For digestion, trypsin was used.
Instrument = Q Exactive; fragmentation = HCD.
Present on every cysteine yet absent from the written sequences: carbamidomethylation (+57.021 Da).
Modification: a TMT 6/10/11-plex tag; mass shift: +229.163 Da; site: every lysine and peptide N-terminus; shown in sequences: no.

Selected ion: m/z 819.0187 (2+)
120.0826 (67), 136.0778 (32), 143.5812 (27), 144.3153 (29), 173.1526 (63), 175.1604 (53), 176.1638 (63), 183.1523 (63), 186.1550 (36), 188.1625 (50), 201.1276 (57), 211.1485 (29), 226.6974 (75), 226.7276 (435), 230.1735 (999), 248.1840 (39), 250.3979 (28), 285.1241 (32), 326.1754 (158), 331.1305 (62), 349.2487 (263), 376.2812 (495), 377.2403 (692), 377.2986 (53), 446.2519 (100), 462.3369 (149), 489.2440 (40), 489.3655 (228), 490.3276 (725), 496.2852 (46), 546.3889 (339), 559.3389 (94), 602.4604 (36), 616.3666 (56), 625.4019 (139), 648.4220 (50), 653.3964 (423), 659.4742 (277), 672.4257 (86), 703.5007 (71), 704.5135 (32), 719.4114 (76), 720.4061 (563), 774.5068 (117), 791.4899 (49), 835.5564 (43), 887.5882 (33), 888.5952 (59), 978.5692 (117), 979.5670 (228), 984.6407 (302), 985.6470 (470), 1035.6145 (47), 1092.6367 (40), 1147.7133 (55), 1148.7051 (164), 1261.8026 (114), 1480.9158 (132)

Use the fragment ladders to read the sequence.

Precursor neutral mass is 1636.023 Da (m/z 819.0187, charge state 2+).

y ladder as read from the C-terminus, with water plus a proton (19.018) as the base:
y1 376.2812: +357.2634 = K(+229.16)
y2 489.3655: +113.0843 = L/I
y3 546.3889: +57.0234 = G
y4 659.4742: +113.0853 = L/I
y5 774.5068: +115.0326 = D
y6 887.5882: +113.0814 = L/I
y7 984.6407: +97.0525 = P
y8 1147.7133: +163.0726 = Y
Subtract the last y ion from the whole peptide (MH+): 489.32 = a gap consistent with F + L/I, after taking off the terminal +229.16

b ions: N-terminus first, starting mass one proton (1.007):
b1 377.2403: +376.2330 = F with the terminal +229.16
b2 490.3276: +113.0873 = L/I
b3 653.3964: +163.0688 = Y
b ion 978.5692: +325.1728 = a gap, not read here

The assignment is FLYPLDIGIK, and calculation gives its mass as 1636.001 Da. Caveat: nothing in these steps tells L from I.

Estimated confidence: 99%
Labelled peaks: y_1 at 376.2812; y_2 at 489.3655; y_3 at 546.3889; y_4 at 659.4742; y_5 at 774.5068; y_6 at 887.5882; y_7 at 984.6407; y_8 at 1147.7133; b_1 at 377.2403; b_2 at 490.3276; b_3 at 653.3964; b_6 at 978.5692; a_1 at 349.2487; a_2 at 462.3369; a_3 at 625.4019; internal-PL-CO at 183.1523; internal-PL at 211.1485; internal-PLD at 326.1754; internal-YPLD at 489.2440; internal-PLDIG at 496.2852; immonium F at 120.0826; immonium Y at 136.0778; intact tag at 230.1735